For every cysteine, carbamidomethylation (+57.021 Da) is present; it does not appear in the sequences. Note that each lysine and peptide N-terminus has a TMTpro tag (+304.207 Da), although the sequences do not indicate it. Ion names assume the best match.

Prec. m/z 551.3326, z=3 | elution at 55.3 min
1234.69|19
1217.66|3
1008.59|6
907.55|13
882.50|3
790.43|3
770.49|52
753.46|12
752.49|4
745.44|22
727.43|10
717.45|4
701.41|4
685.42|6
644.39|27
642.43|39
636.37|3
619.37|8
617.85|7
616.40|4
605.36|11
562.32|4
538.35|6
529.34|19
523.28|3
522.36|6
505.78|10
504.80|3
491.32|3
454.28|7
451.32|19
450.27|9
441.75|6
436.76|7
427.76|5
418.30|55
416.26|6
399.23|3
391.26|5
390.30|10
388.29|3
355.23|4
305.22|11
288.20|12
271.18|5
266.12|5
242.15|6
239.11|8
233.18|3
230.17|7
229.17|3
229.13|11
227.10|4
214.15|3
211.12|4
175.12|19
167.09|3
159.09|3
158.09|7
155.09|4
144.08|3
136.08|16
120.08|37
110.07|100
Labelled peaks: 110.07 H immonium, 158.09 y1-17, 175.12 y1, 211.12 internal TH-28, 214.15 internal QL-28, 227.10 internal PE, 239.11 internal TH, 242.15 internal QL, 266.12 internal HQ, 271.18 y2-17, 288.20 y2, 305.22 intact tag, 355.23 internal QLL, 390.30 a1, 399.23 y3-17, 416.26 y3, 418.30 b1, 441.75 b5^2+, 454.28 y7^2+, 504.80 y8^2+, 505.78 b6^2+, 529.34 y4, 562.32 b7^2+, 616.40 a3, 617.85 y10^2+, 642.43 y5, 644.39 b3, 717.45 a4, 727.43 b4-18, 745.44 b4, 753.46 y6-17, 770.49 y6, 882.50 b5, 907.55 y7, 1008.59 y8, 1217.66 y10-17, 1234.69 y10
Best match: LPETHQLLQLR, probability 0.99
Modifications: only the fixed ones; Monoisotopic mass: 1650.9742 Da; Explained intensity: 73%; Backbone bonds with an ion: 9 of 10; Protein match: Heme A synthase COX15 (COX15, Q7KZN9); Position in protein: 251-261; Taxon: Homo sapiens; Order not shown by the fragments: P2-E3

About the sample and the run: Source species: Homo sapiens. Sample conditions: material: cells. Proteins were proteolysed with trypsin. Method used for fragmentation: HCD.